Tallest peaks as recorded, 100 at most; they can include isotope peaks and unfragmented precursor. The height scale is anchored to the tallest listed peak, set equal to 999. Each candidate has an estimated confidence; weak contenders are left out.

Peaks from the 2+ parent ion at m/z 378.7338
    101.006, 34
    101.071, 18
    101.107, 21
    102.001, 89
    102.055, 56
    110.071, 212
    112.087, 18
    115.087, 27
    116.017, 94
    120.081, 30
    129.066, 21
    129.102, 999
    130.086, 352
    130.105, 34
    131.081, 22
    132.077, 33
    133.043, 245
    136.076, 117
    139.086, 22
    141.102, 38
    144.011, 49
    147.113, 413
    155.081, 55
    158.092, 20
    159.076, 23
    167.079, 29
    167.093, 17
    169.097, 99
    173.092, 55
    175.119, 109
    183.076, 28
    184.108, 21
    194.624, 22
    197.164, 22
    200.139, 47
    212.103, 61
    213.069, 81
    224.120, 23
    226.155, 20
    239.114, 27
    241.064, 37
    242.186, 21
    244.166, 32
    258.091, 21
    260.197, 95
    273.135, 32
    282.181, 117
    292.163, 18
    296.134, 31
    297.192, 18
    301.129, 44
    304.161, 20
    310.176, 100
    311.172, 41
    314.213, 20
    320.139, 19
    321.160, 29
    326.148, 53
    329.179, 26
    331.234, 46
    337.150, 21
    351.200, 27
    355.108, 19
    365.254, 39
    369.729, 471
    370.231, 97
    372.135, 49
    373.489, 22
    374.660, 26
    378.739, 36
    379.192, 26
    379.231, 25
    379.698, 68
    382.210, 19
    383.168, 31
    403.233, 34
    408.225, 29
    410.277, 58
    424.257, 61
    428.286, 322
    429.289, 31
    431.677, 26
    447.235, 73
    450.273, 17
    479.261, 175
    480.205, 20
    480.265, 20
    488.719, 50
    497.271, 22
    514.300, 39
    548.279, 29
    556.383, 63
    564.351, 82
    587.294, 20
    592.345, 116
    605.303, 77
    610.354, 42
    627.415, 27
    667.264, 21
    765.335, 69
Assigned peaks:
| m/z | ion |
|---|---|
| 101.11 | Imm-K |
| 102.06 | a1 |
| 129.10 | y1-H2O |
| 130.09 | y1-NH3 |
| 130.11 | y1-H2O isotope |
| 147.11 | y1 |
| 173.09 | a2 |
| 183.08 | b2-H2O |
| 242.19 | y2-H2O |
| 260.20 | y2 |
| 282.18 | int(PAL) |
| 297.19 | int(AKP) |
| 311.17 | b3-H2O |
| 314.21 | y6++ |
| 329.18 | b3 |
| 331.23 | y3 |
| 369.73 | prec-H2O++ |
| 370.23 | prec-H2O++ isotope |
| 408.23 | b4-H2O |
| 410.28 | y4-H2O |
| 428.29 | y4 |
| 429.29 | y4 isotope |
| 479.26 | b5-H2O |
| 480.27 | b5-H2O isotope |
| 497.27 | b5 |
| 556.38 | y5 |
| 592.35 | b6-H2O |
| 610.35 | b6 |
| 627.42 | y6 |
Putative peptide: EAKPALK
Probability: 0.99
Alternatives: n/a
Modified residues: none | Elemental formula: C34H61N9O10 | Monoisotopic mass: 755.4541 Da | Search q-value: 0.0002 | Taxon: Mus musculus
Looks chimeric with: C[+57.0215]PNC[+57.0215]GTHYK, charge 3, m/z 379.49; its peaks: b2 258.09, y2 310.18, b3 372.14, y3 447.24, y4 548.28, y5 605.30, y6 765.34

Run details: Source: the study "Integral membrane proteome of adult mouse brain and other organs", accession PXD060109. organism=Mus musculus. Protease for the digest: trypsin.